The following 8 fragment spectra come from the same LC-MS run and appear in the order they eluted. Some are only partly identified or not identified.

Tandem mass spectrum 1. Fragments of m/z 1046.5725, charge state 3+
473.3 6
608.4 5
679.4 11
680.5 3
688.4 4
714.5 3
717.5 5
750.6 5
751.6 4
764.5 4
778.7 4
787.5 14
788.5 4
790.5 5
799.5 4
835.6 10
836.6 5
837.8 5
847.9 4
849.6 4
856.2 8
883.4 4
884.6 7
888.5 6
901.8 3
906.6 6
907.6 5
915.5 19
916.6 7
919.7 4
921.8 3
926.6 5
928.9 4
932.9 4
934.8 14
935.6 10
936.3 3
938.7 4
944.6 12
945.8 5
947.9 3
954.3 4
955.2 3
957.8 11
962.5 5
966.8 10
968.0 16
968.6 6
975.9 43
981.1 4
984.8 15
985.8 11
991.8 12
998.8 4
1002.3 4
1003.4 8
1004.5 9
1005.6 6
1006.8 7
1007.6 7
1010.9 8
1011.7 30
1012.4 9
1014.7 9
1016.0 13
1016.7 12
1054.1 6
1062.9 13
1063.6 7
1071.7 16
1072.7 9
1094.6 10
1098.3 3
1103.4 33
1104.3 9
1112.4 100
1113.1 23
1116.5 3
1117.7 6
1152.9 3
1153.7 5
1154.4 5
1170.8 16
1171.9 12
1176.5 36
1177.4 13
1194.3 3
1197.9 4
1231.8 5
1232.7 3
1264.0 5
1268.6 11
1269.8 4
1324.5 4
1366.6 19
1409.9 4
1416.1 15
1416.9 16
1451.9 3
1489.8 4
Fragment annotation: b22²⁺ (1112.4), b23²⁺ (1176.5), b22-H2O²⁺ (1103.4), b27²⁺ (1366.6), y9 (915.5), b29³⁺ (968.0), y12 (1170.8), y11 (1071.7), b28²⁺ (1416.1), b19²⁺ (984.8), y8 (787.5), b21²⁺ (1062.9), y12 13C (1171.9), b28³⁺ (944.6), b30³⁺ (991.8), b25²⁺ or y26²⁺ (1268.6), y10 (1014.7), y11 13C (1072.7), b16²⁺ (856.2), y9 13C (916.6), b17²⁺ (884.6), y21²⁺ (1006.8), b6 (717.5), y8 13C (788.5), b15²⁺ (799.5), y15²⁺ (714.5)
Best match: HYVTTDPNPTASISILGTVVGVKPSPVVAAF [confident, 99%]
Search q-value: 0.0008

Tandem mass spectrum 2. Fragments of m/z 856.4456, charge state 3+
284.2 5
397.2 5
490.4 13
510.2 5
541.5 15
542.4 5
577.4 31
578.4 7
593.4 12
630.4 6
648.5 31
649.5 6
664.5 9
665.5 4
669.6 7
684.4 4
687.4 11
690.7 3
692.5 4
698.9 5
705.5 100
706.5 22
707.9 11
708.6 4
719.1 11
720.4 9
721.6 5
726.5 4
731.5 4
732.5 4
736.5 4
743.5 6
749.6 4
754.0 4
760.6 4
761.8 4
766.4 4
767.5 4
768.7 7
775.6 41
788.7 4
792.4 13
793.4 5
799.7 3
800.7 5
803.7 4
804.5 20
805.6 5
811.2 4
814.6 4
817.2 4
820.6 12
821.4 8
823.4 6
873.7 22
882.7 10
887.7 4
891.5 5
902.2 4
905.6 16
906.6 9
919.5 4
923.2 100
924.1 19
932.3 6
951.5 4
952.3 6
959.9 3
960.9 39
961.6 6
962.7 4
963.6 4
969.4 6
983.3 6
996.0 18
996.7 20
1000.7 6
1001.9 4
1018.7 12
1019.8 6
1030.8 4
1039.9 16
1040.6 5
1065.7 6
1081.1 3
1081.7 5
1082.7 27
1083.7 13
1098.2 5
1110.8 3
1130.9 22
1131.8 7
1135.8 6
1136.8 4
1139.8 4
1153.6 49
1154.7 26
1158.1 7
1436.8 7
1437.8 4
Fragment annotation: y7 (705.5), b18-H2O²⁺ (923.2), b12 (1153.6), b15²⁺ (775.6), b19²⁺ (960.9), y5 (577.4), y6 (648.5), b11 (1082.7), b12 13C (1154.7), b17-H2O²⁺ (873.7), y7 13C (706.5), b23-H2O²⁺ (1130.9), y8 (804.5), b20²⁺ (996.0), b21²⁺ (1039.9), y9 (905.6), b11 13C (1083.7), y4 (490.4), y10 (1018.7), b14²⁺ (719.1), y7-H2O (687.4), y13²⁺ (707.9), b17²⁺ (882.7), y9 13C (906.6), b14 (1436.8), y5 13C (578.4), y6-H2O (630.4), y10 13C (1019.8), y14²⁺ (743.5), y6 13C (649.5), y8 13C (805.6), b8-H2O (736.5), b14 13C (1437.8)
Best match: SGPNPETATNIAPWILTVGASTVDR [confident, 99%]
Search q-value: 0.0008

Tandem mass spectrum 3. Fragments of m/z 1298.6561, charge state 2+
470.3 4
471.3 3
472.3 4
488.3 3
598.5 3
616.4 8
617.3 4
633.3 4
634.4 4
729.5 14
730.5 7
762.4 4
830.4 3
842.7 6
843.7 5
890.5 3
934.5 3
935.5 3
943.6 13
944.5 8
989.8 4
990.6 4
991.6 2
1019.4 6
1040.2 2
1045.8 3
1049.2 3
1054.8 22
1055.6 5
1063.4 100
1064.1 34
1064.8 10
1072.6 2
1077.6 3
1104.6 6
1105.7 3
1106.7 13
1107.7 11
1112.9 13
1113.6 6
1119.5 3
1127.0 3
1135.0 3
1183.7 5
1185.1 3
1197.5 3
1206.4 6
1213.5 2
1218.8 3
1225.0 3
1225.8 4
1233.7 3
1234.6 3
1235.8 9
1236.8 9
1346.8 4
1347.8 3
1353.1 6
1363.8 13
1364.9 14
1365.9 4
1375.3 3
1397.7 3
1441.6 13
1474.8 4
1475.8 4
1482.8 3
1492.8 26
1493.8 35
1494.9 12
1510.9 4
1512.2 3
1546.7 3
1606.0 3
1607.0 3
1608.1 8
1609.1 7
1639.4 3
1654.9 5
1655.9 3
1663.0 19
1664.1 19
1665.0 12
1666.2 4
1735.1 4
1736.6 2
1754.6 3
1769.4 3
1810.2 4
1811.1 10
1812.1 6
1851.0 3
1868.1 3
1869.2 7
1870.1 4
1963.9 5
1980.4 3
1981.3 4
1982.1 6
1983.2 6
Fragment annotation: y17²⁺ (1063.4), y12 (1492.8), y14 13C (1664.1), y14 (1663.0), y6 (729.5), y11 13C (1364.9), y18²⁺ (1112.9), y9 (1106.7), y11 (1363.8), y8 (943.6), y9 13C (1107.7), y10 (1235.8), y5 (616.4), y8 13C (944.5), y6 13C (730.5), b10 (1104.6), b17-NH3 (1963.9), y12-H2O (1474.8), y11-NH3 (1346.8), b5 (472.3), y5 13C (617.3), y4-H2O (470.3), y4 (488.3), y13 (1606.0), b10 13C (1105.7), y13 13C (1607.0), b8 (934.5), y5-H2O (598.5), b16 (1868.1), b11 (1233.7), b16-NH3 (1851.0), y10-NH3 (1218.8), y11-NH3 13C (1347.8)
Best match: VSGEVPW[Dioxidation]FGIEQEYTLLQQNVK [probable, 85%]
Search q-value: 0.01

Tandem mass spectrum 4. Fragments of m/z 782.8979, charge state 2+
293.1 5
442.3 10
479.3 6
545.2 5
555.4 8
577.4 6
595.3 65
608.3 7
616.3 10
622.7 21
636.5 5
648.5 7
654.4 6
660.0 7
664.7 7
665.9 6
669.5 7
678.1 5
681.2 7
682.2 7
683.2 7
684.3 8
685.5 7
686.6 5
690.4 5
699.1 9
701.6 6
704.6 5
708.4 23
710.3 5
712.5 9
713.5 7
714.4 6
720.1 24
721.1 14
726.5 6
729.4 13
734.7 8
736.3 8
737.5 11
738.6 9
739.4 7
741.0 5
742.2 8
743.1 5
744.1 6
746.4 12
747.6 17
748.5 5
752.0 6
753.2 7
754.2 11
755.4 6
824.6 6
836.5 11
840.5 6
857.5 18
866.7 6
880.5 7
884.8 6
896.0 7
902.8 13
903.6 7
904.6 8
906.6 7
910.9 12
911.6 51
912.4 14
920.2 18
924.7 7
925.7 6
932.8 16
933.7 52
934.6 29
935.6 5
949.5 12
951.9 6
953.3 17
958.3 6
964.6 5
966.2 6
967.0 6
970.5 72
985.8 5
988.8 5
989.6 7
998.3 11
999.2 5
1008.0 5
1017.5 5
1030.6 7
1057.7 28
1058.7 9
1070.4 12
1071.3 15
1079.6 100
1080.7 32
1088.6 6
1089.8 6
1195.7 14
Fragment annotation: b8 (970.5), y6 (595.3), y7 (708.4), b7 (857.5), b11 (1195.7), b6 (729.4), y9 (949.5), y8 (836.5), b5 (616.3), y6-H2O (577.4), b7-NH3 (840.5), y7-H2O (690.4)
Best match: VAQWMLQIPGATSY [probable, 90%]
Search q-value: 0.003

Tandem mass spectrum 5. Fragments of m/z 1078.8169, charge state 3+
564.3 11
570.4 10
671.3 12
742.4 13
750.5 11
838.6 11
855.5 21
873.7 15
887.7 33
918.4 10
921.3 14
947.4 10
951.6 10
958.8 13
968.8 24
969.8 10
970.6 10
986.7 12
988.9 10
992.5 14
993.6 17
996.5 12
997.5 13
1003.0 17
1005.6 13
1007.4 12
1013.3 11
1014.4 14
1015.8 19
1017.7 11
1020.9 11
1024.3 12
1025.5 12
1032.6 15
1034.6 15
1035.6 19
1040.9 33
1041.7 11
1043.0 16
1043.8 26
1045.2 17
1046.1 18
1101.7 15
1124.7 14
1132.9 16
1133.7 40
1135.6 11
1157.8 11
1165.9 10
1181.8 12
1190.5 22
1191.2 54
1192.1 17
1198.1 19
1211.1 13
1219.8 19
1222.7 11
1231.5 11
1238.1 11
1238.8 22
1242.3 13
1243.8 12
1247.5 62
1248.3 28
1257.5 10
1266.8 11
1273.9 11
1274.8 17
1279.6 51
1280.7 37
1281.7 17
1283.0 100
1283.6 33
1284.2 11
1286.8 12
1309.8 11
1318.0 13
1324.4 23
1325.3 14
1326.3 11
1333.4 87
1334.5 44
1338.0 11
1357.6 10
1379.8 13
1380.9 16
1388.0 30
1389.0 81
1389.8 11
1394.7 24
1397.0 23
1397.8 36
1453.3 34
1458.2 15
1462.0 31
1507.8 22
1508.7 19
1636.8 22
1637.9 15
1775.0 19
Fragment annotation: y21²⁺ (1283.0), y22²⁺ (1333.4), y20²⁺ (1247.5), y10 (1279.6), y10 13C (1280.7), y26³⁺ (1040.9), y14²⁺ (887.7), y11 (1394.7), y19²⁺ (1190.5), y12 (1507.8), y13 (1636.8), y12 13C (1508.7), y7 (993.6), y13 13C (1637.9), b16²⁺ (921.3), b7 (742.4), b6 (671.3), b18²⁺ (1007.4), y9 (1222.7), y4 (564.3), y5 (750.5), b5 (570.4)
Best match: DPTQQTAIDNFMVHELDGTQNEWGWC[Propionamide]K [likely, 70%]

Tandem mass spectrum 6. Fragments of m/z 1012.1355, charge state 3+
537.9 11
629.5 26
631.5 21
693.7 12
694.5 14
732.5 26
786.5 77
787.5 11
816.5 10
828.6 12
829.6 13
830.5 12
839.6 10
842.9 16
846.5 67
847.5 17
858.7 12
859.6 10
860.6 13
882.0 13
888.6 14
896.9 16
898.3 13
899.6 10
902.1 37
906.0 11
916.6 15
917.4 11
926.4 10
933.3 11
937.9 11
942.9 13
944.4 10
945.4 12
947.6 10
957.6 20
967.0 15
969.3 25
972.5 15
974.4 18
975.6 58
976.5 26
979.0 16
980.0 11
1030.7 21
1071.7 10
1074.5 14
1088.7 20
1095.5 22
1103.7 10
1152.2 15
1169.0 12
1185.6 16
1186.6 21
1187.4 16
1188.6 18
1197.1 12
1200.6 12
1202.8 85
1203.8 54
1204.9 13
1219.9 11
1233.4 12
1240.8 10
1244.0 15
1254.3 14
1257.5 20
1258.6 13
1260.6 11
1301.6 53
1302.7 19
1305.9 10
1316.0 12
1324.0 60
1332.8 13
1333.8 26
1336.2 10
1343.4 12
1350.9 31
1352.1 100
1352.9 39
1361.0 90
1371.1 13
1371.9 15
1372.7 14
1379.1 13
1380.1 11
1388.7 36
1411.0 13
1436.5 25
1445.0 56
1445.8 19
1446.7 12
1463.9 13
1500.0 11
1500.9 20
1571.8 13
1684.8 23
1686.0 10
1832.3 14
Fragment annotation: y23²⁺ (1361.0), b21²⁺ (1202.8), b14²⁺ (786.5), y7 (846.5), b23²⁺ (1324.0), y8 (975.6), b25²⁺ (1445.0), b11 (1301.6), y11 (1350.9), y8 13C (976.5), y6 (732.5), b15 (1684.8), b18²⁺ (1030.7), y5 (631.5), y8-H2O (957.6), y9 (1088.7), b11 13C (1302.7), y7 13C (847.5), b15²⁺ (842.9), b10-NH3 (1185.6), b20²⁺ (1152.2), b16²⁺ (916.6), b9 (1074.5), b14 (1571.8), y12 (1463.9), y20²⁺ (1197.1), b8 (945.4), y9-NH3 (1071.7), b15 13C (1686.0)
Best match: NAEPTEC[Carbamidomethyl]E[Methyl]EQVAQALFDLENTNQELK [unlikely, 35%]; or NAEPTE[Methyl]C[Carbamidomethyl]EEQVAQALFDLENTNQELK [unlikely, 25%]; or NAE[Methyl]PTEC[Carbamidomethyl]EEQVAQALFDLENTNQELK [unlikely, 20%]; or NAEPTEC[Carbamidomethyl]EE[Methyl]QVAQALFDLENTNQELK [unlikely, 5%]
Positional isomers that this scan does not fully resolve.

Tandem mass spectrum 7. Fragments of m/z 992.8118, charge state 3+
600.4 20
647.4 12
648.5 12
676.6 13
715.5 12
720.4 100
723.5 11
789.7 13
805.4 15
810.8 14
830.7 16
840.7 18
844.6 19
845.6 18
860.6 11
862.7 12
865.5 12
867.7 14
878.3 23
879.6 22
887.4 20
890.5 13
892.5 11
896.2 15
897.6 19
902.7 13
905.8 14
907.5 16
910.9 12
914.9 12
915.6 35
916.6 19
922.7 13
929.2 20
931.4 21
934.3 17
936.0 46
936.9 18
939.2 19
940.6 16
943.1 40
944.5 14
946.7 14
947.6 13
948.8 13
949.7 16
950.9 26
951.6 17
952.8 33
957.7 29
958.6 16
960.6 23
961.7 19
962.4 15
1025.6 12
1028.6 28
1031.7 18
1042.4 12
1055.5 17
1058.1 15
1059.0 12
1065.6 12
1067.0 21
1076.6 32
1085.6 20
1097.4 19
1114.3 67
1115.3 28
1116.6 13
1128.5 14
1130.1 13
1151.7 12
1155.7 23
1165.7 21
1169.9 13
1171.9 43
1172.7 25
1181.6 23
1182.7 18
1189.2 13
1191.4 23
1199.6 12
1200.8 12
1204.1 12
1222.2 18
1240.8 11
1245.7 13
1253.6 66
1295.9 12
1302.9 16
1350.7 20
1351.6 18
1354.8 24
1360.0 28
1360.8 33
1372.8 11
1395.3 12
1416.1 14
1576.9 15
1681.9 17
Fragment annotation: y8 (915.6), b11 (1076.6), y9 (1028.6), b22²⁺ (1067.0), y23²⁺ (1165.7), y10 (1085.6), y5 (600.4), y7 (844.6), y8 13C (916.6), b21²⁺ (1031.7), y24²⁺ (1222.2), b17 (1681.9), b8 (805.4), b19²⁺ (946.7), y17²⁺ (922.7), b24²⁺ (1189.2), b6 (647.4), y6 (715.5), y12 (1295.9), b9 (892.5)
Best match: ASPDYLTGSLAGDNGFDPLGLAEDPENLK [confident, 99%]
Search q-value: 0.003
Organism: Arabidopsis thaliana

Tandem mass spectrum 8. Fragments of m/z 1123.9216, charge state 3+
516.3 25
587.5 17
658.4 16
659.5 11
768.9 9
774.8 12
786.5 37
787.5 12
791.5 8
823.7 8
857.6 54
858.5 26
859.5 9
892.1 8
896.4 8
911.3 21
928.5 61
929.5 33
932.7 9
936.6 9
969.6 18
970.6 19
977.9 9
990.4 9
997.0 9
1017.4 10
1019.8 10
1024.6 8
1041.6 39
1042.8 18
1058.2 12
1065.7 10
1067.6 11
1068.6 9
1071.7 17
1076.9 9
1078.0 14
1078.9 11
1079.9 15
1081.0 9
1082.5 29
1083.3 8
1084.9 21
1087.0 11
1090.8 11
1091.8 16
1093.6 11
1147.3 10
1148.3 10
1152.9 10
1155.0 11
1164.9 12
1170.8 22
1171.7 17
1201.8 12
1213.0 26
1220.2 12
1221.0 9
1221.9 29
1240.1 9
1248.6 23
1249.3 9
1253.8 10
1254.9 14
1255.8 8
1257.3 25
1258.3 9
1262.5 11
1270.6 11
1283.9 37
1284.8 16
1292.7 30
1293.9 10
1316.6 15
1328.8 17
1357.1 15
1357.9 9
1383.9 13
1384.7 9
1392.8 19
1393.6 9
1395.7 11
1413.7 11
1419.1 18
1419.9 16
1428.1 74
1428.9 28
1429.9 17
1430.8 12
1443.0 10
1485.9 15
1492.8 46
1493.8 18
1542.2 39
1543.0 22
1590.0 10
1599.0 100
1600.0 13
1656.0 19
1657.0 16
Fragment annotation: b29²⁺ (1428.1), y9 (928.5), y8 (857.6), b31²⁺ (1542.2), y10 (1041.6), y12 (1283.9), y7 (786.5), y9 13C (929.5), b26²⁺ (1292.7), b24²⁺ (1221.9), y8 13C (858.5), y4 (516.3), b25²⁺ (1257.3), y11 (1170.8), b16 (1656.0), y10 13C (1042.8), y5 (587.5), y11 13C (1171.7), b16 13C (1657.0), y6 (658.4), y12 13C (1284.8), b13 (1316.6), b27²⁺ (1357.1), y7 13C (787.5)
Best match: TISDDSSGNKPDVILIGTGSELEIAAQAAEVLR [confident, 99%]
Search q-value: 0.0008

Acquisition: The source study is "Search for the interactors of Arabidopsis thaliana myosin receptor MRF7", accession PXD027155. This sample is of Arabidopsis thaliana origin. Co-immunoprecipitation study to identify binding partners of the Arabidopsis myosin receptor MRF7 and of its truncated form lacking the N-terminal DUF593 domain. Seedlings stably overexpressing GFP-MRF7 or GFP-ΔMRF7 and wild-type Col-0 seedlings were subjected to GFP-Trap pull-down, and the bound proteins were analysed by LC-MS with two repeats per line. The enzyme used for digestion was trypsin. Peptides were fragmented with CID and the spectra were recorded on LTQ Orbitrap Velos. Fragment masses are of low resolution, good to about 0.5 m/z.